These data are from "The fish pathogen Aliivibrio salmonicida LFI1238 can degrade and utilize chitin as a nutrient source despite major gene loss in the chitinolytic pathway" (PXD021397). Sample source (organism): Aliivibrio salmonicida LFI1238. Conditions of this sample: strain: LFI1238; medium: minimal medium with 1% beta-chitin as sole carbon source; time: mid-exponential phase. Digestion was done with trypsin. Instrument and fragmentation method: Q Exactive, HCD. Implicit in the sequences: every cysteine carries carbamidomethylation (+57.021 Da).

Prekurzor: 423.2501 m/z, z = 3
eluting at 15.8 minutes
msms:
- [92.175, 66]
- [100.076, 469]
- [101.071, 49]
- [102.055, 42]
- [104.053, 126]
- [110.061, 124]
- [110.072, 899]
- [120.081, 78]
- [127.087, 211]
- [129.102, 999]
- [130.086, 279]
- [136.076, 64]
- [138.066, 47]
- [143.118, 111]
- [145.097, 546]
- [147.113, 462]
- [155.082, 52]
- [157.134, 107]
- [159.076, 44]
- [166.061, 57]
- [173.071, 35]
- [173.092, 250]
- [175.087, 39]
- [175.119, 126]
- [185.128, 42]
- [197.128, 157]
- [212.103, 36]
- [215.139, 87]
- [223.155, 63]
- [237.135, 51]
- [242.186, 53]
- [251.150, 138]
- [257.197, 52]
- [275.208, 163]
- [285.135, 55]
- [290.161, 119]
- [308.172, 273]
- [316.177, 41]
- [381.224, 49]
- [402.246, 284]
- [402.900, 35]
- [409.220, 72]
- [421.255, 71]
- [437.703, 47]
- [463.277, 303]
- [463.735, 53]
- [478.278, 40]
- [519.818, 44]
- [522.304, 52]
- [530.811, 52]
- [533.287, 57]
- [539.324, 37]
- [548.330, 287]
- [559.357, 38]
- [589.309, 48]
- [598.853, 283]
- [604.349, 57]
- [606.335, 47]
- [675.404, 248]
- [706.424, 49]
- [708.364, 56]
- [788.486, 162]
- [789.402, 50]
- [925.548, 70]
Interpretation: ATGLHLGETLKK [0.99]
Modifications: none
Molecular formula: C56H98N16O17
Calculated monoisotopic mass: 1266.7296 Da
Matched intensity: 67%
Backbone bonds with an ion: 8 of 11
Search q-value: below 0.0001
Protein: Succinate dehydrogenase flavoprotein subunit (sdhA, B6EHV2)
Location: 415-426
Organism: Aliivibrio salmonicida
Peak identities: 102.06 imm E, 110.07 imm H, 129.10 y1-H2O, 130.09 y1-NH3, 145.10 a2, 147.11 y1, 155.08 b2-H2O, 159.08 TG internal, 173.09 b2, 197.13 TL-H2O internal, 212.10 b3-H2O, 215.14 TL internal, 223.16 LH-CO internal, 242.19 LK internal, 251.15 LH internal, 257.20 y2-H2O, 275.21 y2, 308.17 GLH internal, 409.22 TGLH internal, 421.26 GLHL internal, 463.28 y8²⁺, 519.82 y9²⁺, 539.32 y10-H2O²⁺, 548.33 y10²⁺, 598.85 y11²⁺, 675.40 y6, 788.49 y7, 925.55 y8